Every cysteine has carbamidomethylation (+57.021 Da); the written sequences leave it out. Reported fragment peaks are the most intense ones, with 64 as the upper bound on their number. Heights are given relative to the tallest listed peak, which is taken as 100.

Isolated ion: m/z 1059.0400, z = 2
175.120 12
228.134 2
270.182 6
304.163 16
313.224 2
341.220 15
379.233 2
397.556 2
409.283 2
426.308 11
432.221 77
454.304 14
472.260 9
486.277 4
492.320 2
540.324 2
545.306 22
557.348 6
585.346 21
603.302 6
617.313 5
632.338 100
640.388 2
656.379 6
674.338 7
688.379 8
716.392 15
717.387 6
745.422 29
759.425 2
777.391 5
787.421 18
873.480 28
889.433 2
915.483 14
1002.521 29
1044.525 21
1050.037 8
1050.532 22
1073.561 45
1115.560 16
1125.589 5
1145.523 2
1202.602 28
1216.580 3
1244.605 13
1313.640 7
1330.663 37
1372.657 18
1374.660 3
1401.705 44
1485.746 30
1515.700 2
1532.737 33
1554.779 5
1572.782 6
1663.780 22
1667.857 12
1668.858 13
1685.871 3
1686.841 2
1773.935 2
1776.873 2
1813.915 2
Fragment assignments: 175.120 is y(1) | 228.134 is int(GVA) | 270.182 is b(3) | 304.163 is y(2) | 313.224 is a(4) | 341.220 is b(4) | 426.308 is a(5) | 432.221 is y(3) | 454.304 is b(5) | 545.306 is y(4) | 557.348 is a(6) | 585.346 is b(6) | 632.338 is y(5) | 716.392 is b(7) | 745.422 is y(6) | 759.425 is a(8) | 787.421 is b(8) | 873.480 is y(7) | 915.483 is b(9) | 1002.521 is y(8) | 1044.525 is b(10) | 1050.037 is prec-H2O++ | 1050.532 is prec-NH3++ | 1073.561 is y(9) | 1115.560 is b(11) | 1202.602 is y(10) | 1244.605 is b(12) | 1313.640 is y(11)-NH3 | 1330.663 is y(11) | 1372.657 is b(13) | 1401.705 is y(12) | 1485.746 is b(14) | 1532.737 is y(13) | 1554.779 is b(15)-H2O | 1572.782 is b(15) | 1663.780 is y(14) | 1667.857 is b(16)-H2O | 1668.858 is b(16)-H2O 13C | 1685.871 is b(16) | 1776.873 is y(15) | 1813.915 is b(17)
Plausible peptides:
1. LGVALMMAQEAEQISIQER [secure]
Mass error: -0.1 ppm
Share of listed intensity explained: 90%
Bonds covered: 16 of 18
Taxon: Homo sapiens
Precursor neutral mass: 2116.065 Da

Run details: The sample originates from Homo sapiens. Enzyme used for proteolysis: trypsin. Fragmentation | HCD.